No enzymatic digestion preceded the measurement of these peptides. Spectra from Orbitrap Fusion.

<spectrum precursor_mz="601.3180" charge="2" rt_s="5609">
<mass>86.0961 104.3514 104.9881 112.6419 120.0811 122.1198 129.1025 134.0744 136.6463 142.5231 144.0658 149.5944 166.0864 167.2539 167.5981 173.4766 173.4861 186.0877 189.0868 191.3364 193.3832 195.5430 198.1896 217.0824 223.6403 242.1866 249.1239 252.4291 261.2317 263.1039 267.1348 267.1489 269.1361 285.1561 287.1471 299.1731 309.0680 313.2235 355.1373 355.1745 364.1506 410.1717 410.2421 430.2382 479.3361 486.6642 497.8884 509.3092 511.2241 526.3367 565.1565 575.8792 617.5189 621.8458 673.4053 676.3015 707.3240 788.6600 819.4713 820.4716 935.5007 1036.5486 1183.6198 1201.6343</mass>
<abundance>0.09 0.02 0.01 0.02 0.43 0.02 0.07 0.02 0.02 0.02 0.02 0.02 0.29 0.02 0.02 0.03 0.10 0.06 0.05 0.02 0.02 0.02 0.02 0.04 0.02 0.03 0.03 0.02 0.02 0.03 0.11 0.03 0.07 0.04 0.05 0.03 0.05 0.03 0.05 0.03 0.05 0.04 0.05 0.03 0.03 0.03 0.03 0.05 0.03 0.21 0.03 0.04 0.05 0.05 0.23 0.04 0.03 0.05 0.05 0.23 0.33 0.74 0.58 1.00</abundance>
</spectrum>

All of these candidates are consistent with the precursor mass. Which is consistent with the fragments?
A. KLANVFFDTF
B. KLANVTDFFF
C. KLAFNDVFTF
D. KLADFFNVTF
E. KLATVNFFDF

A. Counting the matched b and y ions gives 10 for A, 6 for B, 6 for C, 6 for D and 4 for E.

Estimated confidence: firm
Fragment assignments: immonium L/I = 86.10, immonium F = 120.08, y1 = 166.09, int(AN) = 186.09, int(DT-CO) = 189.09, int(DT) = 217.08, b2 = 242.19, y2-H2O = 249.12, int(FD) = 263.10, y2 = 267.13, int(ANV) = 285.16, int(LAN) = 299.17, b3 = 313.22, y3-H2O = 364.15, int(FFD) = 410.17, b4-NH3 = 410.24, b5-NH3 = 509.31, y4-H2O = 511.22, b5 = 526.34, b6 = 673.41, y5 = 676.30, b7 = 820.47, b8 = 935.50, b9 = 1036.55, parent = 1201.63